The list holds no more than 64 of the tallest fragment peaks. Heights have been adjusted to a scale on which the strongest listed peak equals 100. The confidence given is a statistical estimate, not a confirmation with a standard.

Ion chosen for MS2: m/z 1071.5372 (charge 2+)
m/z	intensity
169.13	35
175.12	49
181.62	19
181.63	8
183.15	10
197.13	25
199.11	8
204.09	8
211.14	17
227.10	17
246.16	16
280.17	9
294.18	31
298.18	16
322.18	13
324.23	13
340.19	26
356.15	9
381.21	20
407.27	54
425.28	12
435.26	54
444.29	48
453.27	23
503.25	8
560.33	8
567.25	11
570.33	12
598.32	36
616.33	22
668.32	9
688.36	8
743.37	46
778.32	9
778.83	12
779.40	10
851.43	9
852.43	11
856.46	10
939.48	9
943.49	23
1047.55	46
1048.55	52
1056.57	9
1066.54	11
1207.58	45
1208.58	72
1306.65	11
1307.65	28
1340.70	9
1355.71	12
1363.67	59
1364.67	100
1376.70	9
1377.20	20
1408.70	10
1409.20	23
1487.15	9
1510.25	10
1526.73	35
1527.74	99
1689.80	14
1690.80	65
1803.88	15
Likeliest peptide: EPLLYYGVC(cam)PVYEDGLVR (99%)
Mods: carbamidomethylation on C9 | Elemental formula: C99H148N22O29S | Backbone bonds with an ion: 12 of 17 | Source protein: Ankyrin repeat and LEM domain-containing protein 2 (Ankle2, A0A8C2M7D3) | Position in protein: 202-219 | Protein's organism: Cricetulus griseus | Order not fixed by the main ion series: E1-P2, P10-V11, E13-D14, G15-V17
What each peak is: 175.12 y(1)+ | 199.11 a(2)+ | 227.10 b(2)+ | 322.18 b(3)-H2O+ | 324.23 int PLL | 340.19 b(3)+ | 425.28 a(4)+ | 435.26 b(4)-H2O+ | 444.29 y(4)+ | 453.27 b(4)+ | 598.32 b(5)-H2O+ | 616.33 b(5)+ | 688.36 y(6)+ | 779.40 b(6)+ | 851.43 y(7)+ | 1047.55 y(9)+ | 1048.55 y(9)+ 13C | 1207.58 y(10)+ | 1306.65 y(11)+ | 1363.67 y(12)+ | 1526.73 y(13)+ | 1689.80 y(14)+
Probably mixed in: LAEVTEEEWLSIPEVGDAR (2+, m/z 1072.03): 246.16 y(2)+ | 743.37 y(7)+ | 856.46 y(8)+ | 943.49 y(9)+ | 1056.57 y(10)+

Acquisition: Source species: Cricetulus griseus. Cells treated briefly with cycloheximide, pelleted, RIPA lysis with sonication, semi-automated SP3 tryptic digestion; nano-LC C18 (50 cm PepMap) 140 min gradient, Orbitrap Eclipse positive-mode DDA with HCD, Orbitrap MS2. Sample details: strain: CHO-K1GS (non-antibody producing); material: cell pellet; medium: CD FortiCHO with 4 mM L-glutamine; treatment: cycloheximide before harvest; dose: 100 µg/ml for 5 min; time: 96 h (exponential phase). Proteins were proteolysed with trypsin. Measured on Orbitrap Eclipse (HCD).